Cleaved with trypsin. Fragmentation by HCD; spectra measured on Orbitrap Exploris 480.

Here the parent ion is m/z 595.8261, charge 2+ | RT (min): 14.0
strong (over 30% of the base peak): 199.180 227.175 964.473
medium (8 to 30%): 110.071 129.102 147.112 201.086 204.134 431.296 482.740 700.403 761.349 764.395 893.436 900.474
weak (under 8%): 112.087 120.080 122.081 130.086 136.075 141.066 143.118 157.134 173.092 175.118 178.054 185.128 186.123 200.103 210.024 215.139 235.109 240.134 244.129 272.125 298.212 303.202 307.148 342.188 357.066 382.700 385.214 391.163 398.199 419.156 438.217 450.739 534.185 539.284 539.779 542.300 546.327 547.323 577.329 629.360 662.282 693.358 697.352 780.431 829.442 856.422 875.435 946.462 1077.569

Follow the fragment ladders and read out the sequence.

From precursor m/z 595.8261 and charge 2+, the neutral mass comes to 1189.638 Da.

y series, read from the C-terminus, beginning at water plus a proton (19.018):
y1 147.112: +128.094 = K
y2 204.134: +57.022 = G
y3 303.202: +99.068 = V
y4 431.296: +128.094 = K
y5 546.327: +115.031 = D
y6 693.358: +147.031 = M(+15.99)
y7 764.395: +71.037 = A
y8 893.436: +129.041 = E
y9 964.473: +71.037 = A
y10 1077.569: +113.096 = L/I
Last y ion to MH+: 113.08 = L/I

b ladder from the N-terminus, baseline proton = 1.007:
b2 227.175: +226.168 = perhaps L/I + L/I
b3 298.212: +71.037 = A

The matched sequence, LIAEAM(+15.99)DKVGK, has a theoretical mass of 1189.638 Da. These steps cannot tell L from I.

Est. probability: 99%
Ion assignments:
129.102 → y1-H2O
130.086 → y1-NH3
147.112 → y1
157.134 → int. IA-CO
173.092 → int. AE-CO
185.128 → int. IA
186.123 → y2-H2O
199.180 → a2
201.086 → int. AE
204.134 → y2
227.175 → b2
244.129 → int. DK
272.125 → int. AEA
298.212 → b3
303.202 → y3
382.700 → y7^2
391.163 → int. M(+15.99)DK
419.156 → int. AEAM(+15.99)
431.296 → y4
438.217 → y8-H2O^2
450.739 → y9-CH4SO^2
482.740 → y9^2
539.284 → y10^2
546.327 → y5
629.360 → y6-CH4SO
693.358 → y6
764.395 → y7
829.442 → y8-CH4SO
875.435 → y8-H2O
893.436 → y8
900.474 → y9-CH4SO
946.462 → y9-H2O
964.473 → y9
1077.569 → y10